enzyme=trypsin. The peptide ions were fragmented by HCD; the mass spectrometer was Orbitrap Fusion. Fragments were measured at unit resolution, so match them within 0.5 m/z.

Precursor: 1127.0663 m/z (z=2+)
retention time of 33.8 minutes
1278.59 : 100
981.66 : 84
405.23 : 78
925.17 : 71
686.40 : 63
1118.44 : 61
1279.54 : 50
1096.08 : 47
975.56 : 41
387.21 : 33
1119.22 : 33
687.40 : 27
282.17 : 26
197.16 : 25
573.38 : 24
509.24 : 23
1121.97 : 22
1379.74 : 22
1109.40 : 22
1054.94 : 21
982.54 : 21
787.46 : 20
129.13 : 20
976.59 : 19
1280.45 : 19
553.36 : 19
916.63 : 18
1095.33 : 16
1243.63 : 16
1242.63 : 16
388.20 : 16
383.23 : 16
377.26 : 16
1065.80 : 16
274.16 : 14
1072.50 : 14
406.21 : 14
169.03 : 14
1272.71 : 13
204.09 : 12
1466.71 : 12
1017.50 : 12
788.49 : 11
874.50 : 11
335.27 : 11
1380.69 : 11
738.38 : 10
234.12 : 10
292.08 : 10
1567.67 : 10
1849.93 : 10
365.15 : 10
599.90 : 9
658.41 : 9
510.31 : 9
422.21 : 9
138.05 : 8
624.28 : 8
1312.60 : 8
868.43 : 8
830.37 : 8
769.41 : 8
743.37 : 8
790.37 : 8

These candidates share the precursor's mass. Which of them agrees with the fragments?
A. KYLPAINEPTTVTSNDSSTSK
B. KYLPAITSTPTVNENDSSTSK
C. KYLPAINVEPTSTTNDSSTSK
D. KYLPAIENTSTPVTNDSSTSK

Option B, KYLPAITSTPTVNENDSSTSK. The b and y ion matches total 14 for A, 22 for B, 14 for C and 15 for D.

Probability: 99%
Assignments: y2 = 234.12 | y3 = 335.27 | y4 = 422.21 | y5 = 509.24 | y6 = 624.28 | y7 = 738.38 | y12 = 1278.59 | y13 = 1379.74 | y14 = 1466.71 | y15 = 1567.67 | y18 2+ = 925.17 | y19 2+ = 981.66 | b2 = 292.08 | b3 = 405.23 | b5 = 573.38 | b6 = 686.40 | b7 = 787.46 | b8 = 874.50 | b9 = 975.56 | b10 = 1072.50 | b12 = 1272.71 | y1-H2O = 129.13 | b2-H2O = 274.16 | b3-H2O = 387.21 | b7-H2O = 769.41 | a3 = 377.26 | a6 = 658.41 | precursor-H2O 2+ = 1118.44 | b3 isotope = 406.21 | y5 isotope = 510.31 | b6 isotope = 687.40 | b7 isotope = 788.49 | b9 isotope = 976.59 | y12 isotope = 1279.54 | y13 isotope = 1380.69